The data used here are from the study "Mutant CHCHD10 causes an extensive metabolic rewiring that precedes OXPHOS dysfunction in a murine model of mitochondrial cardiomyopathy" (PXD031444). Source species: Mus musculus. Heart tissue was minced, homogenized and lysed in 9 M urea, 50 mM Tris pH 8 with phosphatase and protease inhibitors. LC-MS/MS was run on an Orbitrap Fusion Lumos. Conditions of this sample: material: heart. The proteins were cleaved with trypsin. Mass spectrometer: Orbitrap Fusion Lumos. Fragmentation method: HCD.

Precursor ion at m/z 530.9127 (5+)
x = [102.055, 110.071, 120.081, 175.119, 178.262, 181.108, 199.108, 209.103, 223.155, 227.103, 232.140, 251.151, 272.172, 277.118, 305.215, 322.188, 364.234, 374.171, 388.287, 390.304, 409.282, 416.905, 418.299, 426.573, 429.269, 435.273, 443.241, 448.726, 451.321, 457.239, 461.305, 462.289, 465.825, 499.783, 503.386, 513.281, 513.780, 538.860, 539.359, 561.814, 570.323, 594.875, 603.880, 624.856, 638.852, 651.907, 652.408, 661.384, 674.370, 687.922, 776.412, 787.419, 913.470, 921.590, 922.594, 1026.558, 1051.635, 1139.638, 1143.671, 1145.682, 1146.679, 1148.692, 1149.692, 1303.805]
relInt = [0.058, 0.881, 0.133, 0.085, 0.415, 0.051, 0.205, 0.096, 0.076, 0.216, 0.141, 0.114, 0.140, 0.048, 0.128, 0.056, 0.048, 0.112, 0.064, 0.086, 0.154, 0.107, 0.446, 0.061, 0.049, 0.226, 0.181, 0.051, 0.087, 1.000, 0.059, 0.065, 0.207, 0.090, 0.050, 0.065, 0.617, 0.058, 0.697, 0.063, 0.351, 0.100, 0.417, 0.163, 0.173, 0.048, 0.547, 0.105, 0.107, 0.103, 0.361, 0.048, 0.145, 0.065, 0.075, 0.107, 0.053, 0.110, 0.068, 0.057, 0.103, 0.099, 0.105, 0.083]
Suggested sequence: [TMTpro]-LNEDHLLHAPEFIIK[TMTpro]PR (99%)
Modifications: a TMTpro tag on the N-terminus and a TMTpro tag on K15
Chemical formula: C110[13C]14H198N28[15N]4O31
Intensity explained: 79%
Backbone bonds with an ion: 14 of 16
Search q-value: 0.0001
Taxon: Mus musculus
Observed mass: 2649.527 Da
Assignments: 175.119 = y1, 272.172 = y2, 409.282 = y4^2, 465.825 = y5^2, 539.359 = y6^2, 603.880 = y7^2, 1303.805 = y8, 652.408 = y8^2, 435.273 = y8^3, 687.922 = y9^2, 418.299 = b1, 661.384 = b3, 776.412 = b4, 913.470 = b5, 457.239 = b5^2, 1026.558 = b6, 513.780 = b6^2, 1139.638 = b7, 570.323 = b7^2, 638.852 = b8^2, 674.370 = b9^2, 787.419 = b11^2, 594.875 = y7-H2O^2, 448.726 = b5-NH3^2, 561.814 = b7-NH3^2, 390.304 = a1, 181.108 = int HA-CO, 199.108 = int PE-CO, 209.103 = int HA, 223.155 = int HL-CO, 227.103 = int PE, 251.151 = int HL, 277.118 = int EF, 322.188 = int LHA, 364.234 = int HLL, 374.171 = int PEF, 102.055 = immonium E, 110.071 = immonium H, 120.081 = immonium F, 305.215 = tag ion